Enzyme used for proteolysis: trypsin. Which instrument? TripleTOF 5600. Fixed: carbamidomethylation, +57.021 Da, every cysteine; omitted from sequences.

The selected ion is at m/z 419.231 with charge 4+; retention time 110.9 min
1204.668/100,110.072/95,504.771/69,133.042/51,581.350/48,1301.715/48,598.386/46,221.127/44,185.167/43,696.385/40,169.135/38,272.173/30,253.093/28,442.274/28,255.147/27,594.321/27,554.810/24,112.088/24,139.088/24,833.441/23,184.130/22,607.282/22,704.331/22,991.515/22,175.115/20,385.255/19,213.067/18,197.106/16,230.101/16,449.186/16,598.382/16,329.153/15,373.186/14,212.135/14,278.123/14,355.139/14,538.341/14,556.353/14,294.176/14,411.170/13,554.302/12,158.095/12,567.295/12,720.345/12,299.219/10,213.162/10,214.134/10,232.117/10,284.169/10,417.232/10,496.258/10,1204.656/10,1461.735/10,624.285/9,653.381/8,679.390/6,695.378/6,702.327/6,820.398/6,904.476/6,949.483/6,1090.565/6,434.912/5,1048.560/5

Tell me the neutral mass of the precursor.
1672.895 Da, where the mass equals 4 times (m/z − 1.00728).

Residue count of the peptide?
Peptide length = 15 residues.

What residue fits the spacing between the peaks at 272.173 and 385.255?
A difference of 113.082 is observed; it matches leucine or isoleucine (L/I), residue mass 113.084.

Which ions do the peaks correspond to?
y2 272.173
y3 385.255
y5 598.382
y9^2+ 504.771
y10^2+ 554.302
y11 1204.656
y12 1301.715
y13 1461.735
b2 213.162
b3 373.186
b5 567.295
y1-NH3 158.095
y2-NH3 255.147
y5-NH3 581.350
y6-NH3 696.385
y7-NH3 833.441
y8-NH3 904.476
y9-NH3 991.515
y9-NH3^2+ 496.258
y10-NH3 1090.565
y11-NH3^2+ 594.321
a2 185.167
internal HD 253.093
internal PVSAHD 607.282
Imm-H 110.072
Imm-R-NH3 112.088
Imm-C(cam) 133.042

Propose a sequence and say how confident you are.
LVCPPVSAHDGRLPR - 90%

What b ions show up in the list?
b2, b3 and b5.

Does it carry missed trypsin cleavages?
Cleavage was missed after R12, for a total of 1.

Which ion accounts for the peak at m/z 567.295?
The signal at m/z 567.295 corresponds to b5, namely the first 5 residues (LVCPP), charge 1+.

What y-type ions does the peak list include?
y2, y3, y5, y9, y10, y11, y12 and y13.